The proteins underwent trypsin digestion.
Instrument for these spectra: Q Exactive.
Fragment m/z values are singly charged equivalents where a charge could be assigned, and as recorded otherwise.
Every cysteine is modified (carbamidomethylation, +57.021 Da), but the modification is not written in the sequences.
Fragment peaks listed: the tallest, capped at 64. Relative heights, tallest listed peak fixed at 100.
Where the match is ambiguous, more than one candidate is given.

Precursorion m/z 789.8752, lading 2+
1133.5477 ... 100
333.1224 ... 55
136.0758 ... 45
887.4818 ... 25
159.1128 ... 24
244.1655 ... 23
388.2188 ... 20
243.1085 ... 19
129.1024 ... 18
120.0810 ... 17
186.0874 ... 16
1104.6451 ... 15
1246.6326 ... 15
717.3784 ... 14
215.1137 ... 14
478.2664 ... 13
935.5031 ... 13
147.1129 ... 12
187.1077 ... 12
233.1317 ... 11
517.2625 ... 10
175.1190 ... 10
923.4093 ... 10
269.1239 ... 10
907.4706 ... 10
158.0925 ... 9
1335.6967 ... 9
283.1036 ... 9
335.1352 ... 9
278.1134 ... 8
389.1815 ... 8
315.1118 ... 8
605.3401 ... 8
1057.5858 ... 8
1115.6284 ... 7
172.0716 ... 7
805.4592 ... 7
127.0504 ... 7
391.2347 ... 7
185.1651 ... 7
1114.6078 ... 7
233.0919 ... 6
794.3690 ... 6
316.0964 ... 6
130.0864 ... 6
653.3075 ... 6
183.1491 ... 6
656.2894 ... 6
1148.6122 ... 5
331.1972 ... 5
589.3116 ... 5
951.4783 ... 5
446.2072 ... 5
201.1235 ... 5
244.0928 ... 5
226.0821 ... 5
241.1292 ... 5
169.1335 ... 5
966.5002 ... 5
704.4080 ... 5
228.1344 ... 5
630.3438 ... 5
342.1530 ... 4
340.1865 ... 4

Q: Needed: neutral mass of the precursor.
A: 1577.736 Da, from (m/z − 1.00728) × 2.

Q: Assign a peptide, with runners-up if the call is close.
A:
1. NAM[Oxidation]LPLENSDSPFK [0.99]

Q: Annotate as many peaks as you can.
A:
- 1133.5477: y10
- 333.1224: b3
- 129.1024: y1-H2O
- 120.0810: immonium F
- 186.0874: b2
- 1246.6326: y11
- 478.2664: y4
- 147.1129: y1
- 923.4093: y8
- 269.1239: b3-CH4SO
- 158.0925: a2
- 315.1118: b3-H2O
- 391.2347: y3
- 794.3690: y7
- 316.0964: b3-NH3
- 130.0864: y1-NH3
- 656.2894: internal-PLENSD
- 446.2072: b4
- 340.1865: internal-PLE